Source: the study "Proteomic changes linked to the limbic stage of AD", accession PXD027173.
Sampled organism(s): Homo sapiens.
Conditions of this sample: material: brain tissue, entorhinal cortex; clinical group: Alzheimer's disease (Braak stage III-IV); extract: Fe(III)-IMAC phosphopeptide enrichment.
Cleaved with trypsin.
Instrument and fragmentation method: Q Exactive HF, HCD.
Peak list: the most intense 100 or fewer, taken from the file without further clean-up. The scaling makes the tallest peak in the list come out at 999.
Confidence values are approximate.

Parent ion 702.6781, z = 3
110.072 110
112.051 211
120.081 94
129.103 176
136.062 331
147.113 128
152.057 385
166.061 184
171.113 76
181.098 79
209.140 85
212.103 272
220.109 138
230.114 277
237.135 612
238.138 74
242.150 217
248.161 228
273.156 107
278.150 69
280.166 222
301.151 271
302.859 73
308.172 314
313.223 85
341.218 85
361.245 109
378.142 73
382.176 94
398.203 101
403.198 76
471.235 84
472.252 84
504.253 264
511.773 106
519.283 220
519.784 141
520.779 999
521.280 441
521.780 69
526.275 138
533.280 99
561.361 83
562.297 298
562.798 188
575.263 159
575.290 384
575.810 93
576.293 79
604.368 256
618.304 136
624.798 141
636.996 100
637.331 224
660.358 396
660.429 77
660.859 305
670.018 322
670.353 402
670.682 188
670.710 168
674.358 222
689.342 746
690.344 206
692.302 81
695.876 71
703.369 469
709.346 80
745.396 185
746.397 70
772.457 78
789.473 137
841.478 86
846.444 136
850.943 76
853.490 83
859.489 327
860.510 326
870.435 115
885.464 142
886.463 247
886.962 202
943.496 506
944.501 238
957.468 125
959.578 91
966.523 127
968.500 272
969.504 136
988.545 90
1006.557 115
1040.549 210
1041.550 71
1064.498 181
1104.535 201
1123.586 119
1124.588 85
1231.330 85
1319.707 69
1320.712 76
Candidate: VHAYFAPVT[Phospho]PPTAVAGSGQR
Chance of being right: 0.99
Chemical formula: C92H141N26O29P; Bonds covered: 13 of 19; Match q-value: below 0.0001; Protein: F-box/LRR-repeat protein 2 (FBXL2, Q9UKC9); Residues: 396-415; Organism: Homo sapiens; Residues the ladder does not order: V1-H2, P7-V8, G16-R20
Ions assigned:
m/z 504.253: y5
m/z 575.290: y6
m/z 674.358: y7
m/z 745.396: y8
m/z 846.444: y9
m/z 943.496: y10
m/z 472.252: y10²⁺
m/z 1040.549: y11
m/z 520.779: y11²⁺
m/z 709.346: y14²⁺
m/z 237.135: b2
m/z 308.172: b3
m/z 471.235: b4
m/z 618.304: b5
m/z 689.342: b6
m/z 885.464: b8
m/z 511.773: y11-H2O²⁺
m/z 1123.586: y12-H3PO4
m/z 562.297: y12-H3PO4²⁺
m/z 1319.707: y14-H3PO4
m/z 660.358: y14-H3PO4²⁺
m/z 695.876: y15-H3PO4²⁺
m/z 850.943: y17-H3PO4²⁺
m/z 886.463: y18-H3PO4²⁺
m/z 968.500: b9-H3PO4
m/z 533.280: b10-H3PO4²⁺
m/z 209.140: a2
m/z 670.018: p-H3PO4³⁺
m/z 171.113: int(AV)
m/z 242.150: int(AVA)
m/z 378.142: int(PVT[Phospho])
m/z 382.176: int(AYF)
m/z 110.072: immonium H
m/z 120.081: immonium F
m/z 238.138: b2 iso1
m/z 521.280: y11²⁺ iso1
m/z 521.780: y11²⁺ iso2
m/z 562.798: y12-H3PO4²⁺ iso1
m/z 576.293: y6 iso1
m/z 660.859: y14-H3PO4²⁺ iso1
m/z 670.353: p-H3PO4³⁺ iso1
m/z 670.682: p-H3PO4³⁺ iso2
m/z 690.344: b6 iso1
m/z 746.397: y8 iso1
m/z 886.962: y18-H3PO4²⁺ iso1
m/z 944.501: y10 iso1
m/z 969.504: b9-H3PO4 iso1
m/z 1041.550: y11 iso1
m/z 1124.588: y12-H3PO4 iso1
m/z 1320.712: y14-H3PO4 iso1